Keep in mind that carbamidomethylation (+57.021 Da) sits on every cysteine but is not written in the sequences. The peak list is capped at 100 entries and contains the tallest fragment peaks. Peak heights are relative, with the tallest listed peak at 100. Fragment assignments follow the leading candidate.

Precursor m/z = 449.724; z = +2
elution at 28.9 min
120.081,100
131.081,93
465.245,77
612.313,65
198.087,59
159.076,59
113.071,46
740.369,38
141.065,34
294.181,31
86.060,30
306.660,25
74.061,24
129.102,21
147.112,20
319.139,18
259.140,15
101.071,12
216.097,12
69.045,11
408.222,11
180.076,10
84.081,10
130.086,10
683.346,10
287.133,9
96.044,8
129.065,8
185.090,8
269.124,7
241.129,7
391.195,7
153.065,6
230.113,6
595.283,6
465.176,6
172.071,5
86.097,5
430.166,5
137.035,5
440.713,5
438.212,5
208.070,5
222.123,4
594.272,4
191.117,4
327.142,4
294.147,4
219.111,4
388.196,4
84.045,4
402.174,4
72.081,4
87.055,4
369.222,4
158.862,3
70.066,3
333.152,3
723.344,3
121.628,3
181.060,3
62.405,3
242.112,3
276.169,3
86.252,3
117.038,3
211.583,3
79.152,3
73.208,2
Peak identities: {"147.112": "y1", "294.181": "y2", "408.222": "y3", "465.245": "y4", "612.313": "y5", "306.660": "y5(2+)", "683.346": "y6", "740.369": "y7", "159.076": "b2", "216.097": "b3", "287.133": "b4", "129.102": "y1-H2O", "130.086": "y1-NH3", "276.169": "y2-H2O", "391.195": "y3-NH3", "595.283": "y5-NH3", "723.344": "y7-NH3", "141.065": "b2-H2O", "198.087": "b3-H2O", "269.124": "b4-H2O", "131.081": "a2", "259.140": "a4", "440.713": "prec-H2O(2+)", "101.071": "int. GA-CO", "129.065": "int. GA", "172.071": "int. GN", "191.117": "int. AF-CO", "219.111": "int. AF", "230.113": "int. TGA", "319.139": "int. FGN", "333.152": "int. GAFG", "74.061": "immonium T", "84.081": "immonium K-NH3", "87.055": "immonium N", "120.081": "immonium F"}
Matches:
1. GTGAFGNFK [99%]
Modified residues: none
Chemical formula: C41H59N11O12
Theoretical neutral mass: 897.4345 Da
Matched intensity: 78%
Protein: Catalase (ASPBRDRAFT_130627, A0A1L9UD77)
Precursor neutral mass: 897.433 Da
Stretches of unproven order: G1-T2

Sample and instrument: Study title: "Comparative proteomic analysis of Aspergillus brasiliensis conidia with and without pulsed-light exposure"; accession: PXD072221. Taxonomy: Aspergillus brasiliensis CBS 101740. Experimental condition: strain: CBS 101740; material: conidia; treatment: pulsed light; dose: 1.24 J/cm2. Protease: trypsin. The data come from Q Exactive HF.